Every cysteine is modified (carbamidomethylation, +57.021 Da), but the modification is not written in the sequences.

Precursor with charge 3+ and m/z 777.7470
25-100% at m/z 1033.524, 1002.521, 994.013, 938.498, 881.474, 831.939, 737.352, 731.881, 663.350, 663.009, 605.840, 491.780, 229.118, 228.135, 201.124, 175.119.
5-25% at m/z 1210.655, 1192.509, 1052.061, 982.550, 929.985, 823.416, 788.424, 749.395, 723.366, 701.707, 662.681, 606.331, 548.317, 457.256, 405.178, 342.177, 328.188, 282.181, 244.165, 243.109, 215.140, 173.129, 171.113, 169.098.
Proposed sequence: DIVQNVSLHDLDIANARPQGR [confident, 99%]
Modified residues: none | Elemental formula: C98H163N33O33 | Calculated mass: 2330.2091 Da | Error: +4.3 ppm | Precursor neutral mass: 2330.219 Da
Labelled peaks:
175.119,y1
201.124,a2
228.135,internal VQ
229.118,b2
243.109,internal QN
328.188,b3
342.177,internal VQN
457.256,y4
491.780,y9^2
605.840,y11^2
663.350,y12^2
701.707,y19^3
723.366,b13-NH3^2
731.881,b13^2
788.424,y14^2
823.416,y15-NH3^2
831.939,y15^2
881.474,y16^2
929.985,y17-NH3^2
938.498,y17^2
982.550,y9
994.013,y18-NH3^2
1002.521,y18^2
1052.061,y19^2
1210.655,y11

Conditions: The study covers Caenorhabditis elegans and Homo sapiens. Worm lysates were used for GFP-Trap or UV-crosslinked biotinylated-probe mRNA pull-down. Bound proteins were digested on-bead with the iST kit (trypsin) and measured label-free on a Q Exactive HF. The proteins were cleaved with trypsin. For these measurements the instrument was Q Exactive HF and fragmentation was done by HCD.